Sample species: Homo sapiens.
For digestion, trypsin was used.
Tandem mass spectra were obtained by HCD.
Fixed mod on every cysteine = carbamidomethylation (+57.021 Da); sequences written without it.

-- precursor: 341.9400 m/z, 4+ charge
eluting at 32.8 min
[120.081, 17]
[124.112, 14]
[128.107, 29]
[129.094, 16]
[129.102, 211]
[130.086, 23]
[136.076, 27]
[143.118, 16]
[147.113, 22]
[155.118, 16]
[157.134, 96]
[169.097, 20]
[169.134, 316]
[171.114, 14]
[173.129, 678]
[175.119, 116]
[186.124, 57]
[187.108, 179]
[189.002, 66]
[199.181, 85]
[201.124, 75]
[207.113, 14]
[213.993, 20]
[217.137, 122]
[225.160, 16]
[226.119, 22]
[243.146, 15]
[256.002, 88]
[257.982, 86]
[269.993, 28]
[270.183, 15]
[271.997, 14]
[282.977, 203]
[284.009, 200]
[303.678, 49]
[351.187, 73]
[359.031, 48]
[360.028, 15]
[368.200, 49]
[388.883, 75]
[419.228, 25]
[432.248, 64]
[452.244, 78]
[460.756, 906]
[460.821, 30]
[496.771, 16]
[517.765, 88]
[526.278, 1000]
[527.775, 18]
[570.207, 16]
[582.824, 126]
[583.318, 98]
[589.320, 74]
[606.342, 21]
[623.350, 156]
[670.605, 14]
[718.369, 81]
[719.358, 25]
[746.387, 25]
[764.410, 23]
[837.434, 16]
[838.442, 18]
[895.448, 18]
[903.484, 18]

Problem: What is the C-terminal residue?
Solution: R, that is, arginine.

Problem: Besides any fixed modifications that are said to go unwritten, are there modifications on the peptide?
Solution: No, none to report.

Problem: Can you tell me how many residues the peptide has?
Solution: It has 11 residues.

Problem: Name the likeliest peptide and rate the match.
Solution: SLLMGKEFQRR (0.90)

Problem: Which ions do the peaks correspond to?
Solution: y8 2+ 526.28, y7 2+ 460.76, a2 173.13, y9 2+ 582.82, y1 175.12, b9 2+ 517.77, y5-NH3 718.37, y7-NH3 2+ 452.24, y9 3+ 388.88, b2 201.12, y4-NH3 589.32, y8 3+ 351.19, y6 2+ 432.25, int. GK 186.12, y4 2+ 303.68, y5 2+ 368.20, y4 606.34, y7-NH3 903.48, Imm-F 120.08

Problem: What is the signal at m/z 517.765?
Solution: What appears at m/z 517.765 is b9 2+, namely the first 9 residues (SLLMGKEFQ), charge 2+.

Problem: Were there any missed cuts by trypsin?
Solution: The chain stayed uncut after K6 and R10, which makes 2.

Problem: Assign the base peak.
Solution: That's y8 2+ at m/z 526.278, in other words the last 8 residues (MGKEFQRR), charge 2+.